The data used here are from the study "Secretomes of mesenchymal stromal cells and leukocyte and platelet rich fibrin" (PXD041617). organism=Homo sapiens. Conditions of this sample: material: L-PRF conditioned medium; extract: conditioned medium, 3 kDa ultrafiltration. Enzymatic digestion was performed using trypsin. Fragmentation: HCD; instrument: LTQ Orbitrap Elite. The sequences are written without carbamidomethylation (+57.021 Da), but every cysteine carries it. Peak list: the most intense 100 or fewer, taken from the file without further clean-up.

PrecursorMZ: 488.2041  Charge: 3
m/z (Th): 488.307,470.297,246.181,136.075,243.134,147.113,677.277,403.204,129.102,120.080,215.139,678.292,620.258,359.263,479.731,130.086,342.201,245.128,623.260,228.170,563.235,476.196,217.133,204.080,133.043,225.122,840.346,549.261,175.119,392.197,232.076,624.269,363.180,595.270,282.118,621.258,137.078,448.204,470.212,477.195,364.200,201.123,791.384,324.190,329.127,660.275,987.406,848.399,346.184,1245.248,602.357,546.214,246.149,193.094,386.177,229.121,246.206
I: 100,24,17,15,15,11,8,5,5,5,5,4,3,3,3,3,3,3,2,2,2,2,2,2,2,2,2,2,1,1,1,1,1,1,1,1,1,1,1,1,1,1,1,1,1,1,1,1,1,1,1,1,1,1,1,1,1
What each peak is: 120.080 (imm F), 133.043 (a1), 136.075 (imm Y), 137.078 (imm Y isotope), 175.119 (y1), 204.080 (a2), 232.076 (b2), 282.118 (y5++), 329.127 (b3), 346.184 (y3), 386.177 (y4-NH3), 392.197 (PFF internal), 403.204 (y4), 448.204 (a4), 476.196 (b4), 477.195 (b4 isotope), 546.214 (y5-NH3), 563.235 (y5), 595.270 (a5), 620.258 (y6), 621.258 (y6 isotope), 623.260 (b5), 624.269 (b5 isotope), 677.277 (y7), 840.346 (y8), 987.406 (y9)
Top candidate: CAPFFYGGCGGNR (99%)
Precursor error: -0.9 ppm; Share of listed intensity explained: 23%; Backbone bonds with an ion: 10 of 12; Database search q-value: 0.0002; Taxon: Homo sapiens; Neutral mass: 1461.590 Da; Residues whose order the peaks leave open: C1-A2, G11-N12